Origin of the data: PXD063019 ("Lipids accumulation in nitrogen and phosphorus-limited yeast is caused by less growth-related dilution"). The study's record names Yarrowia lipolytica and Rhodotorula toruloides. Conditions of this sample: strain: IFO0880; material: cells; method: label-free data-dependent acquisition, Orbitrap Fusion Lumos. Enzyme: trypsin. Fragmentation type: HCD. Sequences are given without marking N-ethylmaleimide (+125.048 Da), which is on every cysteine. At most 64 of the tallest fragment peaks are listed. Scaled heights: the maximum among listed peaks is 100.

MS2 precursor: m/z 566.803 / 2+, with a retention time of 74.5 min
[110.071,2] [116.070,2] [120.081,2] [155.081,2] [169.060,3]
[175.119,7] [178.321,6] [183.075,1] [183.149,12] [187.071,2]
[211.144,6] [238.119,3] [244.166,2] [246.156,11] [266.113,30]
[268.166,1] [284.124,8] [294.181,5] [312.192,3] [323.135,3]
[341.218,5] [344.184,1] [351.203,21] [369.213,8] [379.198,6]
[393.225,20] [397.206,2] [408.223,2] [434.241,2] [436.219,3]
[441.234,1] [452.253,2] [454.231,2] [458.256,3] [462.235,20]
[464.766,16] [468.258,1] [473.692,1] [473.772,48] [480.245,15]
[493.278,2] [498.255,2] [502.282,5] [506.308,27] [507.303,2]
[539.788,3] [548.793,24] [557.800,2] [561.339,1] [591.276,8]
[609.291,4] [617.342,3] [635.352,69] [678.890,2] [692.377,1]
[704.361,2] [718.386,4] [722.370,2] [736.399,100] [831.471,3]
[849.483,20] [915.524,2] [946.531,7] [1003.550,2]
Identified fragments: 175.119 y1 +R | 246.156 y2 +A | 393.225 y3 +F | 506.308 y4 +L | 635.352 y5 +E | 736.399 y6 +T | 849.483 y7 +L | 946.531 y8 +P | 473.772 y8 2+ | 1003.550 y9 +G | 502.282 y9 2+ | 187.071 b2 +EG | 284.124 b3 +P | 397.206 b4 +L | 498.255 b5 +T | 617.342 y5-H2O | 718.386 y6-H2O | 831.471 y7-H2O | 464.766 y8-H2O 2+ | 493.278 y9-H2O 2+ | 169.060 b2-H2O | 266.113 b3-H2O | 379.198 b4-H2O | 480.245 b5-H2O | 609.291 b6-H2O | 722.370 b7-H2O | 369.213 a4 | 557.800 p-H2O 2+ | 155.081 internal-GP | 183.149 internal-PL-CO | 211.144 internal-PL | 268.166 internal-GPL | 294.181 internal-PLT-H2O | 312.192 internal-PLT | 344.184 internal-LTE | 441.234 internal-PLTE | 120.081 imm(F)
Candidate: EGPLTELFAR
Assignment confidence: 99%
Alternatives: -
Formula: C51H81N13O16
Monoisotopic mass: 1131.5924 Da
Explained intensity: 79%
Cleavages seen: 9 of 9
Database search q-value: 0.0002
Source protein: Ubiquitin carboxyl-terminal hydrolase (FGENESH: predicted gene_1.40, A0A0K3C3L1)
Residues: 117-126
Taxon: Rhodotorula toruloides
Observed mass: 1131.591 Da